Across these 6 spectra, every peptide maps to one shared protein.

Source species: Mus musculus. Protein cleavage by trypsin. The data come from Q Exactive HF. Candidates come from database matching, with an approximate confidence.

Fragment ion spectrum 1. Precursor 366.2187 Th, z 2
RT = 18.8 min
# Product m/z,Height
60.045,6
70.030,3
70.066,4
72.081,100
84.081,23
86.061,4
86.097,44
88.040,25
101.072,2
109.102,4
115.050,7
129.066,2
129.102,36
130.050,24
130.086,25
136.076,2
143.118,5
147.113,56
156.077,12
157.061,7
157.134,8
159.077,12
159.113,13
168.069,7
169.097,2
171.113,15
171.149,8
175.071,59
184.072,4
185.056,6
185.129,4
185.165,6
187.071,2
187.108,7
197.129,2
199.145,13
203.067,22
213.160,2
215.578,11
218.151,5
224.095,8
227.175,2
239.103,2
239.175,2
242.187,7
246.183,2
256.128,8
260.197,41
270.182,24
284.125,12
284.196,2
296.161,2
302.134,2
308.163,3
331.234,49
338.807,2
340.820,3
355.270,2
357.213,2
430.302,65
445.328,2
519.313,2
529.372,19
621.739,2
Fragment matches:
S immonium: 60.045
V immonium: 72.081
K-NH3 immonium: 84.081
L/I immonium: 86.097
a1: 88.040
y1-H2O: 129.102
y1-NH3: 130.086
internal-VA-CO: 143.118
y1: 147.113
internal-AL-CO: 157.134
internal-SV-CO: 159.113
internal-SV-H2O: 169.097
internal-VA: 171.113
internal-VV-CO: 171.149
a2: 175.071
b2-H2O: 185.056
internal-AL: 185.129
internal-SV: 187.108
internal-VV: 199.145
b2: 203.067
y2-H2O: 242.187
y2: 260.197
internal-VVA: 270.182
b3-H2O: 284.125
internal-VAL: 284.196
b3: 302.134
y3: 331.234
precursor-H2O++: 357.213
y4: 430.302
y5: 529.372
Likeliest peptide: DSVVALK (high, 95%)

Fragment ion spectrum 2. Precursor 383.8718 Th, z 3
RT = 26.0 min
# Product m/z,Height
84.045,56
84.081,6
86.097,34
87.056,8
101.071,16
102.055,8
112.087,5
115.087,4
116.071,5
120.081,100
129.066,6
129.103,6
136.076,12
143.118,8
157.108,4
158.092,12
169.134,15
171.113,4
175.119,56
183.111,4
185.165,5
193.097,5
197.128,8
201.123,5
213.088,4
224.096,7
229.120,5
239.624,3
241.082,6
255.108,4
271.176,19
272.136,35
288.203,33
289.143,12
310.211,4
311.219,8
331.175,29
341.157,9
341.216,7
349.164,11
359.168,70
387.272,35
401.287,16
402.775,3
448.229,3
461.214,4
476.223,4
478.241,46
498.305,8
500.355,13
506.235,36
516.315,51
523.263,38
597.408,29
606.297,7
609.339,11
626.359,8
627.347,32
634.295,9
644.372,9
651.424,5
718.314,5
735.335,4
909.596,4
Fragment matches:
E-H2O immonium: 84.045
L/I immonium: 86.097
Q immonium: 101.071
E immonium: 102.055
R-NH3 immonium: 112.087
F immonium: 120.081
y1-H2O: 157.108
y1-NH3: 158.092
y1: 175.119
internal-EV-CO: 201.123
internal-EV: 229.120
b2-NH3: 255.108
y2-NH3: 271.176
b2: 272.136
y2: 288.203
a3: 331.175
b3-H2O: 341.157
b3: 359.168
y3: 387.272
a4: 478.241
y4-H2O: 498.305
b4: 506.235
y4: 516.315
a5: 606.297
y5-H2O: 626.359
y5-NH3: 627.347
b5: 634.295
y5: 644.372
Likeliest peptide: RDSFQEVLR (very high, 99%)

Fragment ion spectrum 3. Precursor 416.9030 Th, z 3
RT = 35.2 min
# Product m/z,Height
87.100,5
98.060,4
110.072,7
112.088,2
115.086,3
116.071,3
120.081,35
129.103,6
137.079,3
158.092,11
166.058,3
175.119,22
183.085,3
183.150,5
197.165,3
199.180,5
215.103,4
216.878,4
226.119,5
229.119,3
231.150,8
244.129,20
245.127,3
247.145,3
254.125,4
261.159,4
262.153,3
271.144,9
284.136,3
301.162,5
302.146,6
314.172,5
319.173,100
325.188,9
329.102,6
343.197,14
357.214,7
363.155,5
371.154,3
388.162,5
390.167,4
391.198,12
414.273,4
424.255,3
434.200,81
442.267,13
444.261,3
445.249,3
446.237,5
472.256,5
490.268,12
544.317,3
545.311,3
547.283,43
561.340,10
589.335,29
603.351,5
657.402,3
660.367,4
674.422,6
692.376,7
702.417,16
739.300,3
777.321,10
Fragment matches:
R-NH3 immonium: 112.088
F immonium: 120.081
y1-NH3: 158.092
y1: 175.119
internal-DV: 215.103
b2-H2O: 226.119
internal-ID: 229.119
b2: 244.129
y2-NH3: 245.127
internal-VF: 247.145
internal-FL: 261.159
y2: 262.153
y3-H2O: 301.162
y3-NH3: 302.146
internal-DVV: 314.172
y3: 319.173
b3-H2O: 325.188
b3: 343.197
a4: 414.273
b4-H2O: 424.255
y4: 434.200
b4: 442.267
y5: 547.283
a5: 561.340
b5: 589.335
y6: 660.367
a6: 674.422
b6: 702.417
Likeliest peptide: KDVVFLIDGSR (very high, 99%)

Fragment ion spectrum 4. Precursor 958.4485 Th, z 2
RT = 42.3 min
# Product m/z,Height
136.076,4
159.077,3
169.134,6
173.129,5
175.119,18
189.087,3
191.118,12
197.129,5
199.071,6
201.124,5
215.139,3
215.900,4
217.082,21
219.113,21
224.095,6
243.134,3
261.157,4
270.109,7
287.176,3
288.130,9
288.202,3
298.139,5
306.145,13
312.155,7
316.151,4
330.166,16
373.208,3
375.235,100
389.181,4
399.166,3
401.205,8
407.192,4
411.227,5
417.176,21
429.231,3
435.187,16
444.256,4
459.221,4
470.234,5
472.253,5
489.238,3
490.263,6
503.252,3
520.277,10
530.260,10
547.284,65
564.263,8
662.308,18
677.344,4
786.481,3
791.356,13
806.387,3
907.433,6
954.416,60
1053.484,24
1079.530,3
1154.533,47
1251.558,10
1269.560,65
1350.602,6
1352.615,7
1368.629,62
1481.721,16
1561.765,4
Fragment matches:
Y immonium: 136.076
internal-AS: 159.077
internal-TV-CO: 173.129
y1: 175.119
internal-SE-CO: 189.087
a2: 191.118
internal-SE-H2O: 199.071
internal-TV: 201.124
internal-EI-CO: 215.139
internal-SE: 217.082
b2: 219.113
internal-EI: 243.134
y2: 288.202
internal-VDT-H2O: 298.139
b3: 306.145
internal-SEI-H2O: 312.155
internal-VDT: 316.151
internal-SEI: 330.166
y3: 375.235
internal-ASEI: 401.205
a4: 407.192
b4-H2O: 417.176
b4: 435.187
y4-H2O: 472.253
y4: 490.263
b5-H2O: 530.260
y5: 547.284
y6: 662.308
y7: 791.356
y8: 954.416
y9: 1053.484
y10: 1154.533
y11-H2O: 1251.558
y11: 1269.560
y12: 1368.629
y13: 1481.721
Likeliest peptide: FASEIVDTVYEDGDSIR (very high, 99%)

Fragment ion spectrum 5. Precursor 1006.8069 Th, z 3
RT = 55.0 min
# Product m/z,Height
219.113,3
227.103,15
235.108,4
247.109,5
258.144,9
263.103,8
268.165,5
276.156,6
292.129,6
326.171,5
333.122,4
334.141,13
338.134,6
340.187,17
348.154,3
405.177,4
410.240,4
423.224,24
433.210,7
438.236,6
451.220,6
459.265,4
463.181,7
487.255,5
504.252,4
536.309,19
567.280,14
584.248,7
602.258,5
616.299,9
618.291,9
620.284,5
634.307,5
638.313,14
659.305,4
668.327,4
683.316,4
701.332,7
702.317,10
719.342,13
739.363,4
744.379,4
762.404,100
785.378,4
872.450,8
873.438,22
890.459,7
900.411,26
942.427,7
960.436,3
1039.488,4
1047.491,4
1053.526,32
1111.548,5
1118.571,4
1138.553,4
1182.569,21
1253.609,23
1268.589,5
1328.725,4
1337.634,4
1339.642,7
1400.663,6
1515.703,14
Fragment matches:
internal-AF: 219.113
internal-PE: 227.103
internal-FD-CO: 235.108
internal-VM(+15.99): 247.109
y2-H2O: 258.144
internal-FD: 263.103
b3-H2O: 268.165
y2: 276.156
internal-YQ: 292.129
internal-PVE: 326.171
internal-M(+15.99)AN: 333.122
internal-SVM(+15.99): 334.141
internal-PEL: 340.187
internal-EAF: 348.154
y3: 423.224
b4: 433.210
internal-PSGPV: 438.236
internal-EAFD: 463.181
internal-PELF: 487.255
b5: 504.252
y4: 536.309
internal-PSGPVE: 567.280
internal-PELFE: 616.299
b6: 618.291
internal-PVEAFD: 659.305
b7-H2O: 701.332
b7-NH3: 702.317
b7: 719.342
y6: 762.404
y7-H2O: 872.450
y7-NH3: 873.438
y7: 890.459
b10-H2O: 942.427
b10: 960.436
b11-H2O: 1039.488
y8: 1053.526
b12-H2O: 1138.553
y9: 1182.569
y10: 1253.609
b13-NH3: 1268.589
y11: 1400.663
y12: 1515.703
Likeliest peptide: VSVM(+15.99)ANTPSGPVEAFDFAEYQPELFEK (very high, 99%)

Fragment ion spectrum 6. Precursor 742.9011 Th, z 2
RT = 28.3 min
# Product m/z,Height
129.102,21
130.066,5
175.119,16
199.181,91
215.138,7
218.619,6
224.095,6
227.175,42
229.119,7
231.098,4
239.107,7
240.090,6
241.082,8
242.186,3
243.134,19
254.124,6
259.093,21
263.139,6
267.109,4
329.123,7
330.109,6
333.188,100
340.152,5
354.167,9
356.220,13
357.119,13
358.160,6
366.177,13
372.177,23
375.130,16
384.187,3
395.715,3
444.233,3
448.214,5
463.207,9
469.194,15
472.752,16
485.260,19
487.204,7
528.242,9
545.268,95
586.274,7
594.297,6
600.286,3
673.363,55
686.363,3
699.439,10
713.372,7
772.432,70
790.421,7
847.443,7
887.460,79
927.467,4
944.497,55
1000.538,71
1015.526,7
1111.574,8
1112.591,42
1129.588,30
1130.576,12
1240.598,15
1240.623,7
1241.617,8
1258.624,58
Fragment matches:
y1: 175.119
a2: 199.181
internal-IE-CO: 215.138
b2: 227.175
internal-LD: 229.119
internal-EE-CO: 231.098
internal-EE-H2O: 241.082
internal-IE: 243.134
internal-EE: 259.093
y3: 333.188
internal-ELD-H2O: 340.152
internal-IEE-H2O: 354.167
b3: 356.220
internal-ELD: 358.160
internal-IEE: 372.177
y8++: 444.233
y4: 448.214
b4: 485.260
internal-EELD: 487.204
y5-NH3: 528.242
y5: 545.268
y6: 673.363
y12++: 686.363
b6: 713.372
y7: 772.432
y8: 887.460
y9: 1000.538
y10-H2O: 1111.574
y10: 1129.588
y11-H2O: 1240.623
y11-H2O 13C: 1241.617
y11: 1258.624
Likeliest peptide: IIEELDVKPDGTR (very high, 99%)

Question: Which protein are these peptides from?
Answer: Collagen alpha-3(VI) chain (Col6a3, E9PWQ3).